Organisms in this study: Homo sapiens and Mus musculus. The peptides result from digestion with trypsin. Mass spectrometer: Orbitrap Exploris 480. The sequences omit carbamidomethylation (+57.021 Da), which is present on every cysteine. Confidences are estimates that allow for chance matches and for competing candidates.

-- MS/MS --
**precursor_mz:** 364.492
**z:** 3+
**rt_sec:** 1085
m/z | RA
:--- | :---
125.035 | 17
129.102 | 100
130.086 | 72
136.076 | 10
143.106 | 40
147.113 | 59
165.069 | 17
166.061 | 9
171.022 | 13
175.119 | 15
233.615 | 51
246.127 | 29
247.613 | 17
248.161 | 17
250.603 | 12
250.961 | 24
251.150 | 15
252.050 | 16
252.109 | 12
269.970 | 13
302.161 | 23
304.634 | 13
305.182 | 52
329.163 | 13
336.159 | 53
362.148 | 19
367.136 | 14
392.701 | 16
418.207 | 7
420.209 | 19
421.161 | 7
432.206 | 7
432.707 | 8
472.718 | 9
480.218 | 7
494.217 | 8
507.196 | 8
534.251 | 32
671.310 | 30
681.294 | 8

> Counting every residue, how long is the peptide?
The peptide is 9 residues long.

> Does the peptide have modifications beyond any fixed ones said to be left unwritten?
Yes. On the peptide: oxidation on M1.

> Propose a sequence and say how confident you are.
M(ox)CIHNDGTK, 99%

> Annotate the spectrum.
y(1)-H2O (129.102), y(1)-NH3 (130.086), y(1) (147.113), y(2) (248.161), internal IH (251.150), internal HN (252.109), y(3) (305.182), y(6)++ (336.159), internal HND (367.136), y(7)++ (392.701), y(4) (420.209), b(3) (421.161), y(8)++ (472.718), internal IHND (480.218), b(4)-CH4SO (494.217), y(5) (534.251), y(6) (671.310)

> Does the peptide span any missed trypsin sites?
No.